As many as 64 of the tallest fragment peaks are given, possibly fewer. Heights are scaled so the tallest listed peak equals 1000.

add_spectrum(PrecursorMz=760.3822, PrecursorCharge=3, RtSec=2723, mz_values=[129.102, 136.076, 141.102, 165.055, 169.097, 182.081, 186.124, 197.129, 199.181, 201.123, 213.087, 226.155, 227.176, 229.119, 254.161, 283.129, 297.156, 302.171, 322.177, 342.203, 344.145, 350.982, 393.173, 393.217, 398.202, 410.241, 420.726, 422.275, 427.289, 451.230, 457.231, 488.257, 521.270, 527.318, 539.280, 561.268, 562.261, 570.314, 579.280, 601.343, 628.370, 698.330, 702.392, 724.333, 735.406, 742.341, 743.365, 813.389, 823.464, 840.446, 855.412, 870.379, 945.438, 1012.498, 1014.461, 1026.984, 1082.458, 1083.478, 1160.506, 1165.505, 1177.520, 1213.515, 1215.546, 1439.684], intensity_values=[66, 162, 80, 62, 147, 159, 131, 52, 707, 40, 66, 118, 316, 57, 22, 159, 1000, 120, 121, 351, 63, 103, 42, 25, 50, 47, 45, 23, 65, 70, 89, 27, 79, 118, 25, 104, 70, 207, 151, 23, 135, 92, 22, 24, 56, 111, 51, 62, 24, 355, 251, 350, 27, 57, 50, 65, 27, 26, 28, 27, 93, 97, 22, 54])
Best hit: LLDLDPRPTMDGDPDTPKPVS, 90%
Chemical formula: C98H159N25O35S
Monoisotopic mass: 2278.1151 Da
Precursor error: +4.2 ppm
Protein's organism: Homo sapiens
Stretches of unproven order: L4-D5, P6-R7, P8-D11, G12-D13, P14-D15, P17-K18, P19-S21
Annotated peaks: {"302.171": "y3", "527.318": "y5", "628.370": "y6", "840.446": "y8", "420.726": "y8(2+)", "1012.498": "y10", "855.412": "y16(2+)", "1026.984": "y19(2+)", "227.176": "b2", "342.203": "b3", "570.314": "b5", "823.464": "b7", "1439.684": "b13", "199.181": "a2", "344.145": "int. DLD", "422.275": "int. PKPV", "457.231": "int. LDLD", "539.280": "int. PDTPK", "698.330": "int. PRPTMD"}

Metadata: Sampled organism(s): Homo sapiens. Fragmented by HCD.